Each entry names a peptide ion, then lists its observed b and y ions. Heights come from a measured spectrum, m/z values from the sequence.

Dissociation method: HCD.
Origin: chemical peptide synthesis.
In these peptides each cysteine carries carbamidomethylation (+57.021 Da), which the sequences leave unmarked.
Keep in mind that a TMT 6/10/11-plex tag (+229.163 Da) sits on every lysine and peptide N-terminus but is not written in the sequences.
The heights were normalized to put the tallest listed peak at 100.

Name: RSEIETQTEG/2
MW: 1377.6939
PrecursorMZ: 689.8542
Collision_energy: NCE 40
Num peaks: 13
205.082 7 y2
306.130 12 y3
386.271 13 b1
422.740 79 b5++
473.264 38 b6++
537.293 100 b7++
587.817 15 b8++
602.346 32 b3
652.338 13 b9++
715.430 12 b4
844.473 37 b5
945.520 21 b6
1073.579 15 b7

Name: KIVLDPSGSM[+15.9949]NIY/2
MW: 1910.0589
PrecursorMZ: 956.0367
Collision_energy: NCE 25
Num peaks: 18
295.165 1 y2
556.244 2 y4
587.428 5 b1
606.392 3 b7++
634.903 2 b8++
678.419 6 b9++
700.512 4 b2
751.936 17 b10++
799.581 8 b3
808.958 78 b11++
865.500 100 b12++
884.382 38 y8
912.665 11 b4
999.409 2 y9
1027.692 64 b5
1211.776 3 b7
1268.798 2 b8
1355.830 2 b9

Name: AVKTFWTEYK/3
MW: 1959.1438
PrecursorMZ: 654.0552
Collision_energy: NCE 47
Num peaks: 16
301.207 100 b1
376.276 78 y1
379.270 20 b3++
385.218 6 y4++
400.276 60 b2
429.794 25 b4++
503.328 21 b5++
539.339 49 y2
596.368 10 b6++
646.892 7 b7++
668.382 25 y3
711.413 6 b8++
757.534 10 b3
769.429 19 y4
955.509 6 y5
1102.577 6 y6

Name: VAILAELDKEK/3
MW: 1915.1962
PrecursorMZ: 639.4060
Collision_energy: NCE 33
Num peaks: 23
329.239 25 b1
376.276 16 y1
400.276 25 b2
431.792 100 y3++
489.305 10 y4++
505.318 8 y2
513.360 22 b3
545.847 23 y5++
610.369 10 y6++
626.444 13 b4
645.887 19 y7++
697.481 4 b5
702.429 29 y8++
706.450 8 b9++
758.971 16 y9++
770.971 13 b10++
794.490 63 y10++
826.524 17 b6
862.576 7 y3
939.608 4 b7
977.603 4 y4
1054.635 35 b8
1403.851 3 y8

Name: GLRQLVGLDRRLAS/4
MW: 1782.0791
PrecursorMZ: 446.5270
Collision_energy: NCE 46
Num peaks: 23
278.692 64 b3++
287.192 80 b1
301.690 96 y5++
342.721 47 b4++
359.204 7 y6++
399.263 36 b5++
400.276 69 b2
415.746 6 y7++
444.257 64 y8++
446.272 100 y4
446.612 12 b10+++
448.798 23 b6++
477.308 65 b7++
493.791 45 y9++
533.850 13 b8++
550.333 21 y10++
556.377 35 b3
591.364 47 b9++
602.373 2 y5
614.362 8 y11++
669.414 6 b10++
830.484 5 y7
953.609 7 b7

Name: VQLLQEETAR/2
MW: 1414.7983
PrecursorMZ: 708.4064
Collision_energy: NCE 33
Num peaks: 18
175.119 65 y1
246.156 11 y2
329.239 100 b1
347.204 50 y3
457.297 59 b2
476.246 46 y4
570.381 56 b3
605.289 9 y5
683.465 67 b4
733.348 22 y6
811.524 47 b5
846.432 41 y7
940.567 47 b6
959.516 37 y8
1069.609 43 b7
1087.574 81 y9
1170.657 15 b8
1241.694 13 b9

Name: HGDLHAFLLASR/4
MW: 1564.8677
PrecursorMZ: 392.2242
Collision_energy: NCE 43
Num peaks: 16
175.119 44 y1
184.118 10 b1++
212.629 2 b2++
262.151 18 y2
263.812 4 b5+++
270.142 22 b3++
326.684 4 b4++
333.188 45 y3
367.229 9 b1
395.214 29 b5++
424.251 3 b2
430.732 6 b6++
446.272 19 y4
539.278 100 b3
559.356 5 y5
652.362 52 b4

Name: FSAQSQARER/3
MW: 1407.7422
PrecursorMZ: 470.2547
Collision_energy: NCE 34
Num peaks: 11
175.119 82 y1
230.635 1 y3++
266.154 5 y4++
304.162 21 y2
330.183 3 y5++
373.699 6 y6++
377.239 45 b1
437.728 4 y7++
460.263 4 y3
464.271 100 b2
473.247 8 y8++

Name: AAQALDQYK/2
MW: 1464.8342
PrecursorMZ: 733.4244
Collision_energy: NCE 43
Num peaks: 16
301.207 100 b1
372.244 74 b2
376.276 56 y1
500.303 76 b3
539.339 26 y2
571.340 46 b4
667.398 26 y3
684.424 14 b5
782.425 13 y4
799.451 36 b6
895.509 6 y5
927.510 8 b7
966.546 5 y6
1090.573 2 b8
1094.604 2 y7
1165.641 3 y8

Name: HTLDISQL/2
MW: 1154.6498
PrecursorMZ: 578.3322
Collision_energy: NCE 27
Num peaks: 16
132.102 5 y1
260.160 40 y2
347.193 37 y3
348.698 82 b4++
367.229 8 b1
405.240 82 b5++
448.756 68 b6++
460.277 4 y4
468.277 9 b2
512.785 96 b7++
575.304 3 y5
581.361 26 b3
696.388 85 b4
809.472 100 b5
896.504 64 b6
1024.562 9 b7

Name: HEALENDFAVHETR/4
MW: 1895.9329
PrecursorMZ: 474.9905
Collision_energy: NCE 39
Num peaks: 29
175.119 19 y1
184.118 15 b1++
248.639 67 b2++
271.638 45 y4++
276.167 56 y2
284.158 66 b3++
321.172 11 y5++
340.700 9 b4++
356.690 8 y6++
367.229 100 b1
405.209 46 y3
430.225 8 y7++
462.243 7 b6++
487.738 4 y8++
496.272 71 b2
519.756 31 b7++
542.268 87 y4
544.760 4 y9++
567.309 87 b3
609.281 2 y10++
641.337 40 y5
680.393 19 b4
712.374 42 y6
809.435 7 b5
859.442 17 y7
923.478 1 b6
974.469 7 y8
1038.505 6 b7
1088.512 5 y9

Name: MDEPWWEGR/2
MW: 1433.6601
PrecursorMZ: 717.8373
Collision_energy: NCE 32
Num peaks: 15
175.119 24 y1
232.140 82 y2
361.211 16 b1
476.238 100 b2
537.736 2 y8++
547.262 9 y4
605.280 77 b3
702.333 15 b4
733.342 4 y5
830.394 89 y6
888.412 57 b5
959.437 68 y7
1074.464 43 y8
1203.534 29 b7
1260.556 12 b8

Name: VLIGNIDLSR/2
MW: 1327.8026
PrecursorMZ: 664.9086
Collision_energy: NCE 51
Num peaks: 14
175.119 82 y1
262.151 16 y2
329.239 100 b1
375.235 49 y3
442.323 76 b2
490.262 4 y4
555.407 21 b3
603.346 2 y5
612.428 27 b4
726.471 21 b5
774.410 3 y7
887.495 2 y8
954.582 2 b7
1000.579 1 y9

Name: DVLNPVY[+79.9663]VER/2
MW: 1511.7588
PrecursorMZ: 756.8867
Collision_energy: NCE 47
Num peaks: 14
175.119 55 y1
304.162 10 y2
345.197 100 b1
403.230 8 y3
444.266 45 b2
557.350 29 b3
646.260 4 y4
671.393 56 b4
768.445 4 b5
842.381 10 y6
867.514 3 b6
956.424 2 y7
1069.508 2 y8
1168.576 2 y9